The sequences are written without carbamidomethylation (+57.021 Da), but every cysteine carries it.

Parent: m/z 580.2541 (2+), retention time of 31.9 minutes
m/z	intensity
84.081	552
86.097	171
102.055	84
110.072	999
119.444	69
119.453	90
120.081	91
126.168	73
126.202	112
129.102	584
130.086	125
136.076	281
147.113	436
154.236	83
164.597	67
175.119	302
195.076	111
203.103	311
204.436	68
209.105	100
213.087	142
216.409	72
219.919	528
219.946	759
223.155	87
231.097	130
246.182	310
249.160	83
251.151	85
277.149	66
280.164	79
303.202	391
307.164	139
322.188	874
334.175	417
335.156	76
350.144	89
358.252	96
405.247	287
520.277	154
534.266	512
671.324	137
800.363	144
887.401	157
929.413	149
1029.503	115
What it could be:
- TEEEHPDFR | 99%
Modified residues: none
Elemental formula: C49H70N14O19
Calculated mass: 1158.4942 Da
Backbone bonds with an ion: 6 of 8
Precursor neutral mass: 1158.494 Da
Assignments:
ion	m/z
E immonium	102.055
H immonium	110.072
F immonium	120.081
y1	175.119
a2	203.103
b2-H2O	213.087
b2	231.097
y2	322.188
int HPD	350.144
y4	534.266
y5	671.324
y6	800.363
y7	929.413

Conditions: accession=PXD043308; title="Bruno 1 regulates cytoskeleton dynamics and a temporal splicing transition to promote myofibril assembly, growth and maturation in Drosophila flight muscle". Sample organism: Drosophila melanogaster. Sample conditions: material: flight muscle. Digestion enzyme: trypsin. The spectra come from Q Exactive HF, and fragmentation was by HCD.